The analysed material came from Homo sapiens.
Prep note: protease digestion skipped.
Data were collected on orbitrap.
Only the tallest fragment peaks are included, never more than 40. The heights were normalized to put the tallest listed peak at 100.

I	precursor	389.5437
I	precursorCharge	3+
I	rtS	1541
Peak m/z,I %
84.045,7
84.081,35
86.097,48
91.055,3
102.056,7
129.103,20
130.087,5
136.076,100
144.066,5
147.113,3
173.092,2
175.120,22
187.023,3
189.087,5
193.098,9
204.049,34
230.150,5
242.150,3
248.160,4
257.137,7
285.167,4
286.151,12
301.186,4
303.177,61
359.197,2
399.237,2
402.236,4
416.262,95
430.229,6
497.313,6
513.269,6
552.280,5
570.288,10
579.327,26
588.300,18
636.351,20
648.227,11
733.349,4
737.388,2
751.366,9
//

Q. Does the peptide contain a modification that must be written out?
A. None.

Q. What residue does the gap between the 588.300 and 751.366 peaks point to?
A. Here the gap is 163.066, a match for tyrosine (Y) with its residue mass of 163.063.

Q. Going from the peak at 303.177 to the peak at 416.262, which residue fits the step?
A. The gap amounts to 113.085; the matching residue is leucine or isoleucine (L/I) at residue mass 113.084.

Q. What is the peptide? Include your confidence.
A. KTAETGYIQR [almost certain]

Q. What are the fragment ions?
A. 84.045 (immonium E-H2O) | 84.081 (immonium K-NH3) | 86.097 (immonium L/I) | 102.056 (immonium E) | 136.076 (immonium Y) | 173.092 (int. TA) | 175.120 (y1) | 230.150 (b2) | 242.150 (int. IQ) | 257.137 (b5-H2O^2+) | 285.167 (y2-H2O) | 286.151 (y2-NH3) | 301.186 (b3) | 303.177 (y2) | 399.237 (y3-NH3) | 402.236 (a4) | 416.262 (y3) | 430.229 (b4) | 513.269 (b5-H2O) | 570.288 (b6-H2O) | 579.327 (y4) | 588.300 (b6) | 636.351 (y5) | 733.349 (b7-H2O) | 737.388 (y6) | 751.366 (b7)

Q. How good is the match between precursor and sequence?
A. Taking 389.5437 as the calculated m/z, the error equals +0.1 ppm.

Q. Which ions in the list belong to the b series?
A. b2, b3, b4, b6 and b7.

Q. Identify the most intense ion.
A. The ion observed at m/z 136.076 is immonium Y. It represents the immonium ion of tyrosine.

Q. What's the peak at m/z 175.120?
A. At m/z 175.120: y1, corresponding to the last residue (R), charge 1+.